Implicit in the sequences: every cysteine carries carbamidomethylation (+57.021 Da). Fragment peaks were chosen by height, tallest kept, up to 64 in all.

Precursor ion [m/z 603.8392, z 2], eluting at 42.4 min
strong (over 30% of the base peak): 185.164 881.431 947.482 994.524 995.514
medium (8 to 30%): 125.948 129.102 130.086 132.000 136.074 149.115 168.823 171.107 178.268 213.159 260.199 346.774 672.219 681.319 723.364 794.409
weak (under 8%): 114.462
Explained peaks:
881.431: y9
947.482: b10
994.524: y10
185.164: a2
213.159: b2
723.364: y7
794.409: y8
260.199: y2
129.102: y1-H2O
130.086: y1-NH3
Peptide call: VLISAPATGDLK with a sodium ion in place of a proton (+21.982 Da); the site is not settled
Probability correct: 40%
Measured neutral mass: 1205.664 Da

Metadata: Organism(s): Staphylococcus aureus. The digestion used trypsin. Measurements were performed with Orbitrap Fusion Lumos as the instrument.